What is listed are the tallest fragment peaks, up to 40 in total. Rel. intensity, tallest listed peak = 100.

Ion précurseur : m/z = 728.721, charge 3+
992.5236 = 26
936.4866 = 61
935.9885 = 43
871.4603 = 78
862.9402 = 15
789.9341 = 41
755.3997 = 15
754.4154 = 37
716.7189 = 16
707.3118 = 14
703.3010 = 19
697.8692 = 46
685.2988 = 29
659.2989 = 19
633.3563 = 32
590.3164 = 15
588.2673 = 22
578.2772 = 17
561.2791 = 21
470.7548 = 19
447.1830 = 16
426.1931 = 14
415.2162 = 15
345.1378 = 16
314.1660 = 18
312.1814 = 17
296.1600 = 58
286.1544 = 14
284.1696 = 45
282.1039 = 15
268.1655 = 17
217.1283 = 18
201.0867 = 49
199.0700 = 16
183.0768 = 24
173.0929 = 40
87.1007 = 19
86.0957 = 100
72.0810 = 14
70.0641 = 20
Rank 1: EAIEYAIENDRPSVTLVHK
Conf.: 0.90
Elemental formula: C96H154N26O32 | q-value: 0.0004 | Protein match: Isocitrate dehydrogenase (NADP(+)) (icd, I3R7T1) | Location: 210-228 | Precursor neutral mass: 2183.141 Da | Residues the ladder does not order: E1-A2, N9-V17, H18-K19
Peak identities:
70.0641 immonium P
72.0810 immonium V
86.0957 immonium L/I
87.1007 immonium L/I M+1
173.0929 a2
183.0768 b2-H2O
201.0867 b2
284.1696 y2
296.1600 b3-H2O
314.1660 b3
588.2673 b5-H2O
633.3563 y11^2+
659.2989 b6-H2O
697.8692 y12^2+
754.4154 y13^2+
789.9341 y14^2+
862.9402 y15-NH3^2+
871.4603 y15^2+
935.9885 y16^2+
936.4866 y16^2+ M+1
992.5236 y17^2+

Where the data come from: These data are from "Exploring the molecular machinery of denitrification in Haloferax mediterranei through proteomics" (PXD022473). The sample derives from Haloferax mediterranei ATCC 33500. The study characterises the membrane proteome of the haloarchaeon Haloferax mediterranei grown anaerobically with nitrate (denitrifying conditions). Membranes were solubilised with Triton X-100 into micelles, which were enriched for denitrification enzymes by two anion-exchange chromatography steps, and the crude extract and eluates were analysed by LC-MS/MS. Recorded for this sample: strain: R-4 (ATCC 33500); material: membrane fraction (detergent micelles); genotype: wild type; treatment: anaerobic with 50 mM nitrate (denitrifying); time: 6 days anaerobic incubation; medium: 20% salt water with 0.5% yeast extract; extract: Triton X-100 solubilised membrane proteins; method: reversed-phase peptide LC, positive ESI QTOF, Auto MS/MS. The protease used was trypsin. These are CID spectra.